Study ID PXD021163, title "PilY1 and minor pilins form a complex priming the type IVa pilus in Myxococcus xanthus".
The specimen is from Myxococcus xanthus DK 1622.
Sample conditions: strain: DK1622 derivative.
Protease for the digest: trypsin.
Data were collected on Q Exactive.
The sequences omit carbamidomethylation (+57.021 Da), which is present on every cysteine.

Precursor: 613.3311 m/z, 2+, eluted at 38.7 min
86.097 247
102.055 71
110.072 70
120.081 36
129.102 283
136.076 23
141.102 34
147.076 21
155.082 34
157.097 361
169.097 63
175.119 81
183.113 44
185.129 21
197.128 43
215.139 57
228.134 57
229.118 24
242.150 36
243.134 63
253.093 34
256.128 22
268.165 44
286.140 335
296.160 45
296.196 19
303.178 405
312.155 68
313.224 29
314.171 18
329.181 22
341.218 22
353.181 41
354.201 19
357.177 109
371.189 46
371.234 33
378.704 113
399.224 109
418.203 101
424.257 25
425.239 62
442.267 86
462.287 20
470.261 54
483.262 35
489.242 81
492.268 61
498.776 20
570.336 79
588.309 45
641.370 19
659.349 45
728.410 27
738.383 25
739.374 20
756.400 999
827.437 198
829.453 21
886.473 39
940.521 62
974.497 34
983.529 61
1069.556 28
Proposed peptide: GVELAPAVADGAR (very strong)
Modifications: none
Elemental formula: C52H88N16O18
Calculated monoisotopic mass: 1224.6463 Da
Precursor mass error: +1.1 ppm
Backbone bonds with an ion: 10 of 12
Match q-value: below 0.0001
Protein match: Aspartate carbamoyltransferase catalytic subunit (pyrB, Q1D6L9)
Protein's organism: Myxococcus xanthus
Measured neutral mass: 1224.648 Da
Annotation:
y1: 175.119
y3: 303.178
y4: 418.203
y5: 489.242
y6: 588.309
y7: 659.349
y8: 756.400
y8^2: 378.704
y9: 827.437
y10: 940.521
y11: 1069.556
b2: 157.097
b3: 286.140
b4: 399.224
b5: 470.261
y8-18: 738.383
y8-17: 739.374
a2: 129.102
a5: 442.267
int. AP-28: 141.102
int. AP: 169.097
int. LA: 185.129
int. EL-28: 215.139
int. VE: 229.118
int. AVA: 242.150
int. EL: 243.134
int. PAV: 268.165
int. ELA-18: 296.160
int. ELA: 314.171
int. AVAD: 357.177
immonium L/I: 86.097
immonium E: 102.055